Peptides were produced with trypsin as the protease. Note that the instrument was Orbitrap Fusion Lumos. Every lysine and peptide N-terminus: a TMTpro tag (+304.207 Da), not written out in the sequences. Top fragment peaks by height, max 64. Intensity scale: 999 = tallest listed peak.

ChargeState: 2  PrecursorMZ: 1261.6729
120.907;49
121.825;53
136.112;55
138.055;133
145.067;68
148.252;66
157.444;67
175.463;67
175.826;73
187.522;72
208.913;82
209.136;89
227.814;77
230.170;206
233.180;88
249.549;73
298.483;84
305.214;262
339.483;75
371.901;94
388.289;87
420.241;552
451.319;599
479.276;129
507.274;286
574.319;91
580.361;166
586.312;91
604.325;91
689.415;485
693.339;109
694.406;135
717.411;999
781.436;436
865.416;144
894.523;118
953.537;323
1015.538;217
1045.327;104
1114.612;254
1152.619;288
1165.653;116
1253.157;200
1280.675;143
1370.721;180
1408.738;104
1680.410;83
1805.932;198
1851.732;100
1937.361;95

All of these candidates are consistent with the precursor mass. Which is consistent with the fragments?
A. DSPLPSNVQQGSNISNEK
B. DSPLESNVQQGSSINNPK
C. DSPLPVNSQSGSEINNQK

A, that is, DSPLPSNVQQGSNISNEK. Totals of matched b and y ions: 16 for A, 6 for B and 9 for C.

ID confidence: 99%
Assignments:
  451.319 y1
  580.361 y2
  694.406 y3
  781.436 y4
  894.523 y5
  1152.619 y8
  1280.675 y9
  1408.738 y10
  1805.932 y14
  420.241 b1
  507.274 b2
  604.325 b3
  717.411 b4
  1015.538 b7
  1114.612 b8
  1370.721 b10
  586.312 b3-H2O
  479.276 a2
  689.415 a4
  1253.157 prec-NH3²⁺
  305.214 intact tag